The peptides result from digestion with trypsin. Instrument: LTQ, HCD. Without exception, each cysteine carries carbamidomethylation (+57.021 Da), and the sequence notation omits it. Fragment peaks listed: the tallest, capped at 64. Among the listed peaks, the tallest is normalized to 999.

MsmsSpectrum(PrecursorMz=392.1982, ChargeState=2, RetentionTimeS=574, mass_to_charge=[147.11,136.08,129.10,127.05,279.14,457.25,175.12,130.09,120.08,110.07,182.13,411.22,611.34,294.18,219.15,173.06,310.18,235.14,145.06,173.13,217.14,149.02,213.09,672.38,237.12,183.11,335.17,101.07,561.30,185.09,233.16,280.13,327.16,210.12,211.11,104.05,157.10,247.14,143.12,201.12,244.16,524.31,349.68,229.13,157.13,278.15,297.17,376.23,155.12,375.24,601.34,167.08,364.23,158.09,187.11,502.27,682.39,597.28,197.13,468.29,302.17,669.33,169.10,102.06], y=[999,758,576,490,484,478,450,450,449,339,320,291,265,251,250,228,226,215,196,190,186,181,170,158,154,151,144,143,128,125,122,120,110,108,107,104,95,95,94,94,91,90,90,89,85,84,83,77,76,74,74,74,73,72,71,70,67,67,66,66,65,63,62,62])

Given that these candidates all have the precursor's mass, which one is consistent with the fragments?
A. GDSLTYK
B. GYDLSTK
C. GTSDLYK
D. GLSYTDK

A, which is GDSLTYK. Number of matched b and y ions: 6 for A, 1 for B, 2 for C and 1 for D.

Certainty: 0.95
Matched peaks:
y1-18: 129.10
y1-17: 130.09
imm(Y): 136.08
a2: 145.06
y1: 147.11
b2: 173.06
y5-18^2+: 297.17
int. SLT: 302.17
y2: 310.18
y3: 411.22
y4: 524.31
y5: 611.34